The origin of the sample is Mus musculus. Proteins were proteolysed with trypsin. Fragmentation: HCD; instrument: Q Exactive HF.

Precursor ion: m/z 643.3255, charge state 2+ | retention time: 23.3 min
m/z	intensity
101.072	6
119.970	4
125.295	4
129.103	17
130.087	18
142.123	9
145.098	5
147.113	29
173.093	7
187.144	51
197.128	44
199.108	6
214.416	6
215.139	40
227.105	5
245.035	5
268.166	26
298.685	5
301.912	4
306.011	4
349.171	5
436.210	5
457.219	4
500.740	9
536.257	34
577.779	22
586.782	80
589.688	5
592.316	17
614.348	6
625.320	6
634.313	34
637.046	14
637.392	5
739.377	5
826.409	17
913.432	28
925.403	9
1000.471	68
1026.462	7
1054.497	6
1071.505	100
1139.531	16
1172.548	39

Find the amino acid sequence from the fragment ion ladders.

Since the precursor at m/z 643.3255 has charge 2+, its neutral mass is 1284.636 Da.

y-ion series, C-terminus onward, starting at 19.018 (water plus a proton):
y1 147.113: +128.095 = K
y3 349.171: +202.058 = a gap, perhaps A + M, or C + V, or D + S
y4 436.210: +87.039 = S
y5 592.316: +156.106 = R
y6 739.377: +147.061 = F
y7 826.409: +87.032 = S
y8 913.432: +87.023 = S
y9 1000.471: +87.039 = S
y10 1071.505: +71.034 = A
y11 1172.548: +101.043 = T
Beyond the last y ion, up to the whole peptide (MH+): 113.10 = L/I

From a start of one proton (1.007), the b ions read from the N-terminal end:
b2 215.139: +214.132 = a gap, perhaps L/I + T
b(n) 1139.531: +924.392 = a gap that this step does not resolve
From the final b ion to the whole peptide (MH+ minus water): 128.10 = K

Together the steps give LTASSSFRS[202.058]K, with each open stretch written as its mass. L is written for L/I.

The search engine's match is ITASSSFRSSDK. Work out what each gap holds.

202.058 Da is SD, whose residues add up to 202.059.
Total: 1284.631 Da calculated, 1284.636 Da from the precursor.

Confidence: 0.99
Explained peaks: y1-H2O 129.103; y1-NH3 130.087; TA-CO internal 145.098; y1 147.113; TA internal 173.093; a2 187.144; b2-H2O 197.128; b2 215.139; b3-H2O 268.166; y3 349.171; y4 436.210; y8++ 457.219; y9++ 500.740; y10++ 536.257; y11-H2O++ 577.779; y11++ 586.782; y5 592.316; precursor-H2O++ 634.313; y6 739.377; y7 826.409; y8 913.432; y9 1000.471; y10-NH3 1054.497; y10 1071.505; b11 1139.531; y11 1172.548